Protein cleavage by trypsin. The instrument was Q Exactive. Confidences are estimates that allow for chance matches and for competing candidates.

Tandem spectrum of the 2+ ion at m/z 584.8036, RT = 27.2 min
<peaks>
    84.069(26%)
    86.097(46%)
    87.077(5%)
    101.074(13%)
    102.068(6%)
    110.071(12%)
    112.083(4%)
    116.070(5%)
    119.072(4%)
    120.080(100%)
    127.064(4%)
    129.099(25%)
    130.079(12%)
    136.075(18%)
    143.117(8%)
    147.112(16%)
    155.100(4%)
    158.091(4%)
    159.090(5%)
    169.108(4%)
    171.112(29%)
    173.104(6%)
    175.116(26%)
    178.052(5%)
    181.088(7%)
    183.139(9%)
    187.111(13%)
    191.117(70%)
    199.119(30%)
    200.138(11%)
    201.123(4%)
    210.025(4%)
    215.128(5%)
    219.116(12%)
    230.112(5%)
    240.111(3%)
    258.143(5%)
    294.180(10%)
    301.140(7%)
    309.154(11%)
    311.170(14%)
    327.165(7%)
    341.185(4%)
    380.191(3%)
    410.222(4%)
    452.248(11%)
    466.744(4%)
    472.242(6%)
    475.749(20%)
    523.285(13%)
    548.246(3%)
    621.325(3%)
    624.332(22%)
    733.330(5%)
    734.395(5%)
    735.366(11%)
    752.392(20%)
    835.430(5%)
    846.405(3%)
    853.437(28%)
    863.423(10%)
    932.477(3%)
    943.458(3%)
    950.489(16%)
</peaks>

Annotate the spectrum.
147.11	y1 +K
294.18	y2 +F
452.25	y4 +GT
523.29	y5 +A
624.33	y6 +T
752.39	y7 +Q
853.44	y8 +T
950.49	y9 +P
475.75	y9 2+
735.37	y7-NH3
835.43	y8-H2O
932.48	y9-H2O
466.74	y9-H2O 2+
191.12	a2
230.11	int TQ
309.15	int PTQ-H2O
327.17	int PTQ
120.08	imm F

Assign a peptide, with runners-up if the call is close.
AFPTQTAGTFK (prob. 99%)